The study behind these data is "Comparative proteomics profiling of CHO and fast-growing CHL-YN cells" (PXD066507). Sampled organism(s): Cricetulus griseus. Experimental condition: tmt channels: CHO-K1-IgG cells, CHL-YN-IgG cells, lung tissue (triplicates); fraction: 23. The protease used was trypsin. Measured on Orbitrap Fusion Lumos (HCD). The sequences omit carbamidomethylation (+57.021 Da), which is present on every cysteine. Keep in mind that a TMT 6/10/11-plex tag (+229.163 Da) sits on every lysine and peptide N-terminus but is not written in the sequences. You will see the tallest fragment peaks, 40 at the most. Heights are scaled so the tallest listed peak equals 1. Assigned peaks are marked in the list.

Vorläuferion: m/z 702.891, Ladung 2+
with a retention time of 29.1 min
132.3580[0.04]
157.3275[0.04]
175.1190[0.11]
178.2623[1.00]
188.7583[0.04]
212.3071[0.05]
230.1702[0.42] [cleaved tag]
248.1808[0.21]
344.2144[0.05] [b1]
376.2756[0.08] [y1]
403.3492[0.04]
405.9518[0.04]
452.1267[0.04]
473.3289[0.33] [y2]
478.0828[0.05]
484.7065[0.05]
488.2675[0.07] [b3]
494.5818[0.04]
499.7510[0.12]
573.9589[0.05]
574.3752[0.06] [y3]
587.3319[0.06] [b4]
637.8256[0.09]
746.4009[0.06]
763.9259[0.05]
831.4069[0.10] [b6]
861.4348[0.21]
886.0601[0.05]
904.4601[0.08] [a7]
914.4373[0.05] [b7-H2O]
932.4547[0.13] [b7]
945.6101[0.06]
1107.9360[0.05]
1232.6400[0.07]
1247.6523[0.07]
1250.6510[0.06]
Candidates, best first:
  NGSVDETPK (0.99)
Modified residues: only the fixed ones; Theoretical neutral mass: 1403.7662 Da; Explained intensity: 35%; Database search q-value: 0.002; Order taken from the database: G2-S3, D5-E6